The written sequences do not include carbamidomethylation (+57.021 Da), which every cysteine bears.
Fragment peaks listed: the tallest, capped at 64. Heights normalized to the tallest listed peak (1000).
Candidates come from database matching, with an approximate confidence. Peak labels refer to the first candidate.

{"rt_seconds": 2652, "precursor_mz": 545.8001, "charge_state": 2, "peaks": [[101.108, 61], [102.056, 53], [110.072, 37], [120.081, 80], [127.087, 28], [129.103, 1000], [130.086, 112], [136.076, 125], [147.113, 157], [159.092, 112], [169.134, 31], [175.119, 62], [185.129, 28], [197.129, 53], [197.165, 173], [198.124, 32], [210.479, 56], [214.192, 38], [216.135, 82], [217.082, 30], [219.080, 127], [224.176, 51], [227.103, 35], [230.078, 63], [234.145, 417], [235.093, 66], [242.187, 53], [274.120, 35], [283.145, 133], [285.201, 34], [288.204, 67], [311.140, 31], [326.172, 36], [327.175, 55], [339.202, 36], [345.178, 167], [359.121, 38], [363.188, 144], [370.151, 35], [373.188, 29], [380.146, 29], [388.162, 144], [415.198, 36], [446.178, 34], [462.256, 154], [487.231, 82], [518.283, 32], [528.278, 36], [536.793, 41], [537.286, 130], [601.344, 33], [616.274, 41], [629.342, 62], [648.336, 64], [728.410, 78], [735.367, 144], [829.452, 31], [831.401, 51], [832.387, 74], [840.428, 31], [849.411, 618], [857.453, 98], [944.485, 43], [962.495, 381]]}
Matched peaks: 129.10 y1-H2O, 849.41 y7, 234.15 y2, 962.50 y8, 345.18 y3-H2O, 147.11 y1, 462.26 y4, 388.16 internal NSW, 735.37 y6, 363.19 y3, 537.29 prec-NH3²⁺, 130.09 y1-NH3, 159.09 immonium W, 857.45 b7, 216.14 y2-H2O, 487.23 internal NSWV, 728.41 b6, 832.39 y7-NH3, 648.34 y5, 629.34 b5, 101.11 a1, 102.06 immonium E, 242.19 b2, 224.18 b2-H2O, 831.40 y7-H2O, 944.49 b8, 536.79 prec-H2O²⁺, 214.19 a2, 339.20 b3-NH3, 415.20 internal WVE, 370.15 internal NSW-H2O, 274.12 internal SW, 601.34 a5, 840.43 b7-NH3, 829.45 a7, 217.08 internal ES, 373.19 internal SWV
Possible identities: {"KINSWVESK": "almost certain, 99%"}
PTMs: none
Elemental formula: C49H79N13O15
Explained intensity: 76%
Bond coverage: 8 of 8
Protein match: Serpin B13 (SERPINB13, Q9UIV8)

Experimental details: Sample from Homo sapiens. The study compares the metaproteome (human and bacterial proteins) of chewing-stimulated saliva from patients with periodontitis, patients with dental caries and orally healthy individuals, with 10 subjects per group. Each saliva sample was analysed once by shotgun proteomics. Recorded for this sample: material: stimulated saliva; extract: LysC and trypsin digest; method: nano-LC C18 reversed phase, Q Exactive HF, top12 DDA HCD. Digestion was done with trypsin. Method used for fragmentation: HCD.